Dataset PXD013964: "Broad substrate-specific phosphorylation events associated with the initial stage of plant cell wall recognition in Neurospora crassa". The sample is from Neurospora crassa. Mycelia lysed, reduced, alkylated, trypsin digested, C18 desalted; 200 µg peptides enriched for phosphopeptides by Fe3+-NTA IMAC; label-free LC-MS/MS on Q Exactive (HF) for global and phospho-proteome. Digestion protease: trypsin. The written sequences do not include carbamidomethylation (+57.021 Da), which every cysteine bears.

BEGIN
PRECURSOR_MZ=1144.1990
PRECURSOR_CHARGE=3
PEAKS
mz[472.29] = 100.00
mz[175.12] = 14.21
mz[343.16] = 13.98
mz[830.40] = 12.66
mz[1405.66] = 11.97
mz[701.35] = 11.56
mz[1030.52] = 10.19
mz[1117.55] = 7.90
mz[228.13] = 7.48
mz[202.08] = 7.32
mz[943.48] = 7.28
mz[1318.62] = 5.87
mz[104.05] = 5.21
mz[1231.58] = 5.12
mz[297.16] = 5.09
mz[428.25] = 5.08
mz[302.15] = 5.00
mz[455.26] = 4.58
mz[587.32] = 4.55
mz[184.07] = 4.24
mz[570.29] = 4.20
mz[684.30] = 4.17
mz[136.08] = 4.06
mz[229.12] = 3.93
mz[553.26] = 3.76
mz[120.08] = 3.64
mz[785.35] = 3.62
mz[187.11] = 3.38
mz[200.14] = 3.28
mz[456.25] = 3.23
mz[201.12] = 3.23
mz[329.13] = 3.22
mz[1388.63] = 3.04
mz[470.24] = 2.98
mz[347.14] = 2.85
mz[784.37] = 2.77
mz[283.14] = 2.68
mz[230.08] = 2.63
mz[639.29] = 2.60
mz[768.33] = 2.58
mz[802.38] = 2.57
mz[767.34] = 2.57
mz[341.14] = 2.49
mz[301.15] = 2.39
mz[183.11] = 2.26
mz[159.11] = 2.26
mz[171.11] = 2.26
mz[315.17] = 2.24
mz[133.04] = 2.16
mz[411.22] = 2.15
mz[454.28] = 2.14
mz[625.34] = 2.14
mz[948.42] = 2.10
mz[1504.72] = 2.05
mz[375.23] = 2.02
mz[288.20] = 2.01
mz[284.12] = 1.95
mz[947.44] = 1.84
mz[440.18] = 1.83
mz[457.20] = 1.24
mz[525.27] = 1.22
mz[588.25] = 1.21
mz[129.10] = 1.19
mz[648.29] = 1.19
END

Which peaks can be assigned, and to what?
472.29  y4
175.12  y1
343.16  b3
830.40  y7
1405.66  y13
1030.52  y9
1117.55  y10
228.13  y4-17^2
202.08  NS internal
943.48  y8
1318.62  y12
104.05  M immonium
1231.58  y11
428.25  a4
302.15  MGL internal
455.26  y4-17
587.32  y5
184.07  NS-18 internal
570.29  b5
684.30  b6-17
136.08  Y immonium
229.12  b2
553.26  b5-17
785.35  b7-17
187.11  SV internal
456.25  b4
201.12  a2
329.13  NMT-18 internal
1388.63  y13-17
347.14  NMT internal
784.37  b7-18
283.14  NSV-18 internal
230.08  DN internal
802.38  b7
301.15  NSV internal
159.11  SV-28 internal
171.11  GL internal
315.17  a3
133.04  C(cam) immonium
454.28  y4-18
948.42  b8-17
1504.72  y14
375.23  y3
288.20  y2
947.44  b8-18

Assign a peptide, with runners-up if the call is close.
1) LDNLNMTYCSVMGLINSVSSNSSLENDPSIR (high)

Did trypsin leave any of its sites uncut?
None.

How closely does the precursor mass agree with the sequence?
theoretical_mz=1144.2023; error=-2.9 ppm.

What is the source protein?
aspartyl aminopeptidase (NCU00122, Q7RYK7), residues 314 to 344.

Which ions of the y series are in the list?
y1, y2, y3, y4, y5, y7, y8, y9, y10, y11, y12, y13 and y14.